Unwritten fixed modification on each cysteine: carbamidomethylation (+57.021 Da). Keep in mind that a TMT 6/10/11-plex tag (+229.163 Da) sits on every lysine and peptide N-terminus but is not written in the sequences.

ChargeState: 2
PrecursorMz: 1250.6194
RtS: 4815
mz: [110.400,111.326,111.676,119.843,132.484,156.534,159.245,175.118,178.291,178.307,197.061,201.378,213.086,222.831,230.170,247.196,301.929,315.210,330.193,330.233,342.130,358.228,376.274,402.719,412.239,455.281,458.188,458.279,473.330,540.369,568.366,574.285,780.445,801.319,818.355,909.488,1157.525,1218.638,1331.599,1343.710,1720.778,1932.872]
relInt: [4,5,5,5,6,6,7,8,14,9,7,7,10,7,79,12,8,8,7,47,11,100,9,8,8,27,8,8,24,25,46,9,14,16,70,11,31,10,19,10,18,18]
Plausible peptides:
1. QPLPDEFLSSPLEPGACNGSR (confidence 90%)
Elemental formula: C105[13C]4H171N28[15N]O36S; Calculated monoisotopic mass: 2499.2267 Da; Precursor error: -1.0 ppm; Bond coverage: 9 of 20; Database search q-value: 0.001; Protein: Ubiquitin carboxyl-terminal hydrolase 4 (Usp4, P35123); Residues: 633-653; Taxon: Mus musculus; Stretches of unproven order: P4-D5, F7-L8, P11-E13, P14-S20
Ion assignments: 175.118 y1; 818.355 y8; 1157.525 y11; 1331.599 y13; 1720.778 y16; 1932.872 y18; 358.228 b1; 455.281 b2; 568.366 b3; 780.445 b5; 909.488 b6; 1343.710 b10; 330.233 a1; 540.369 a3; 213.086 int(PD); 342.130 int(PDE); 230.170 whole tag

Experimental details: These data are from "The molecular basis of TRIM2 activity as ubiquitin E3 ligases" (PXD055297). Species in the dataset: Homo sapiens and Mus musculus. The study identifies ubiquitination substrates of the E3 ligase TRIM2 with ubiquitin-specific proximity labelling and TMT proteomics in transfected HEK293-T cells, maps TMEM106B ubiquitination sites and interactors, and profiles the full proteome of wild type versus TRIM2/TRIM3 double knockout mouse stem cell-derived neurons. Recorded for this sample: method: TMT isobaric labelling, high pH reversed-phase fractionation, nanoLC-MS/MS DDA; fraction: fraction 10. Enzyme: trypsin. Acquired with HCD fragmentation.